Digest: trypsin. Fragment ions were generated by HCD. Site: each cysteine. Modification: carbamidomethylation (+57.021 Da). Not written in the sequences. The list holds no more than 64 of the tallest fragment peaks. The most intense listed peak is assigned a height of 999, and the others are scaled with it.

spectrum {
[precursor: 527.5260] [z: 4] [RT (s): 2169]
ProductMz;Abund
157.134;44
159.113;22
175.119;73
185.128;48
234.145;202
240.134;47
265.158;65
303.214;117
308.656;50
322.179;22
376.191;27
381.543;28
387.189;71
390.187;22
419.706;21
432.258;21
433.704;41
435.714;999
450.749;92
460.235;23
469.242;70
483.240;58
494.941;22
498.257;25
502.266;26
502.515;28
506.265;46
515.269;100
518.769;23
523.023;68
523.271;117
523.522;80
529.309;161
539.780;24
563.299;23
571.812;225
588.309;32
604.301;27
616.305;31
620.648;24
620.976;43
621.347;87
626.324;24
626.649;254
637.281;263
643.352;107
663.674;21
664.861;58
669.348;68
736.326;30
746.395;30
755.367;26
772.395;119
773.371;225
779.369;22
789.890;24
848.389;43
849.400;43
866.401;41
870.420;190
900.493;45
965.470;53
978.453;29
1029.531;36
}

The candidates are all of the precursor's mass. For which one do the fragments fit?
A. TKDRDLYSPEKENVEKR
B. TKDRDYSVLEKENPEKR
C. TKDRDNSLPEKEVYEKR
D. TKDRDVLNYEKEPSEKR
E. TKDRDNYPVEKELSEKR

B, namely TKDRDYSVLEKENPEKR.

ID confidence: very high
Marked peaks:
- 175.119: y1
- 265.158: y4(2+)
- 303.214: y2
- 308.656: b5(2+)
- 322.179: y5(2+)
- 381.543: y9(3+)
- 387.189: int. EKE
- 390.187: b6(2+)
- 432.258: y3
- 433.704: b7(2+)
- 450.749: y7(2+)
- 469.242: int. KENP
- 483.240: b8(2+)
- 502.266: y16(4+)
- 502.515: y16(4+) isotope
- 506.265: y8-18(2+)
- 515.269: y8(2+)
- 523.023: p-18(4+)
- 523.271: p-17(4+)
- 523.522: p-17(4+) isotope
- 529.309: y4
- 539.780: b9(2+)
- 563.299: y9-17(2+)
- 571.812: y9(2+)
- 588.309: y14(3+)
- 604.301: b10(2+)
- 616.305: b5
- 621.347: y10(2+)
- 626.324: y5-17
- 626.649: y15(3+)
- 643.352: y5
- 664.861: y11(2+)
- 669.348: y16(3+)
- 746.395: y12(2+)
- 755.367: y6-17
- 772.395: y6
- 779.369: b6
- 789.890: b13(2+)
- 848.389: b7-18
- 866.401: b7
- 900.493: y7
- 965.470: b8
- 1029.531: y8